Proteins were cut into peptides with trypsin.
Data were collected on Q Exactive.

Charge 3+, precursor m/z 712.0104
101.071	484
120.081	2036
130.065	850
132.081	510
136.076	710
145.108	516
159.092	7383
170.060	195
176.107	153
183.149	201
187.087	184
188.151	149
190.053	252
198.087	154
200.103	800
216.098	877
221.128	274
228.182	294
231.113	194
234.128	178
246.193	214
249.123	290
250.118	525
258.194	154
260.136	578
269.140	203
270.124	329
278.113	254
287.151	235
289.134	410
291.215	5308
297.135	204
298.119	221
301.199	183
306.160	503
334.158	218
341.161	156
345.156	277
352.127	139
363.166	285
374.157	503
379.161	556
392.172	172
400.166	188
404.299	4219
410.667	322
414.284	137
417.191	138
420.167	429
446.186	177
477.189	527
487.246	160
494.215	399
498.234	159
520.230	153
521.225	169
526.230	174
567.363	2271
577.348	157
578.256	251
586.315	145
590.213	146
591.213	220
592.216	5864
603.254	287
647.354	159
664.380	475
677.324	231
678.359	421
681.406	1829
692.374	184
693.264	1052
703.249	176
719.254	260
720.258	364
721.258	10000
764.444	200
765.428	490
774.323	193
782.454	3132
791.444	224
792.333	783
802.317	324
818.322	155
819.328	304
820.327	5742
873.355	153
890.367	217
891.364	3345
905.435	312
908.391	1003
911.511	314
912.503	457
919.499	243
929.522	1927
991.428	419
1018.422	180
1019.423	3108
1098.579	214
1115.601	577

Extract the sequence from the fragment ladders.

For the precursor at m/z 712.0104 in charge state 3+, the neutral mass is 2133.009 Da.

y series from the C-terminal end, starting value H2O + H+ (19.018):
y1 291.215: +272.197 = K(+144.10)
y2 404.299: +113.084 = L/I
y3 567.363: +163.064 = Y
y4 681.406: +114.043 = N
y5 782.454: +101.048 = T
y6 929.522: +147.068 = F
y7 1115.601: +186.079 = W
Whole peptide (MH+) minus the last y ion: 1018.42 = a gap that this step does not resolve

b series read N-terminus first; origin at a proton (1.007):
b1 260.136: +259.129 = D with the terminal +144.10
b2 420.167: +160.031 = C(+57.02)
b3 477.189: +57.022 = G
b4 592.216: +115.027 = D
b5 721.258: +129.042 = E
b6 820.327: +99.069 = V
b7 891.364: +71.037 = A
b8 1019.423: +128.059 = Q

The spectrum matches (+144.10)-DC(+57.02)GDEVAQWFTNYLK(+144.10), whose calculated mass is 2133.008 Da. The ladders do not distinguish L from I.

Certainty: confident, 99%
What each peak is: 721.258 b5 | 159.092 W immonium | 592.216 b4 | 820.327 b6 | 291.215 y1 | 404.299 y2 | 891.364 b7 | 782.454 y5 | 1019.423 b8 | 567.363 y3 | 120.081 F immonium | 929.522 y6 | 681.406 y4 | 693.264 a5 | 216.098 int. TN | 200.103 int. AQ | 792.333 a6 | 136.076 Y immonium | 260.136 b1 | 1115.601 y7 | 379.161 int. TNY | 477.189 b3 | 250.118 int. NY-CO | 145.108 intact tag | 306.160 int. WF-CO | 765.428 y5-NH3 | 101.071 Q immonium | 664.380 y4-NH3 | 912.503 y6-NH3 | 420.167 b2 | 991.428 a8 | 802.317 b6-H2O | 911.511 y6-H2O | 249.123 int. FT | 363.166 int. FTN | 345.156 int. FTN-H2O | 221.128 int. FT-CO | 278.113 int. NY | 334.158 int. WF | 1098.579 y7-NH3 | 764.444 y5-H2O | 231.113 int. FT-H2O | 703.249 b5-H2O | 526.230 int. FTNY | 392.172 a2 | 198.087 int. TN-H2O | 873.355 b7-H2O